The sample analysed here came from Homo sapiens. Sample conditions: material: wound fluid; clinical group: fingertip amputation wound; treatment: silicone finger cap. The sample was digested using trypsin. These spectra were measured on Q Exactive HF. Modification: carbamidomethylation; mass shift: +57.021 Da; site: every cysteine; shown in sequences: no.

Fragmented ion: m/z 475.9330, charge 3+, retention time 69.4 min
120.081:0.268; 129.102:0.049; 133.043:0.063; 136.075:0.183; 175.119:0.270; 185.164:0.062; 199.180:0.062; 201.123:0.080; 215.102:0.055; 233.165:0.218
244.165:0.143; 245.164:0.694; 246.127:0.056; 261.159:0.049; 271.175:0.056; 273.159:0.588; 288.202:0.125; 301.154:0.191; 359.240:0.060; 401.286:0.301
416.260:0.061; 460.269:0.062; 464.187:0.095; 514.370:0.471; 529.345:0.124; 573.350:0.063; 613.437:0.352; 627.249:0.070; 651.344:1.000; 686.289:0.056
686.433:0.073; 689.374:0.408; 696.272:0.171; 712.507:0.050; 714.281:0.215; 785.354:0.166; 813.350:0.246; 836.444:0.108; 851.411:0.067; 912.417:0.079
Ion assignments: y1 +R (175.119) | y2 +L (288.202) | y3 +I (401.286) | y4 +L (514.370) | b8 (912.417) | y2-NH3 (271.175) | immonium F (120.081)
Best hit: (pyro)-QTFNLNPNLILR, 90%
PTMs: cyclisation to pyroglutamate on the N-terminus
Calculated monoisotopic mass: 1424.7776 Da
Precursor mass error: -0.3 ppm
Backbone bonds with an ion: 4 of 11
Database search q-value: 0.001
Source protein: Zinc finger protein 621 (ZNF621, Q6ZSS3)
Species: Homo sapiens
Residues the ladder does not order: Q1-N8
Likely also present: LFCLQLR, charge 2, m/z 475.27; its peaks: b2 (261.159) | y3 (416.260) | y4 (529.345) | y5 (689.374) | y6 (836.444)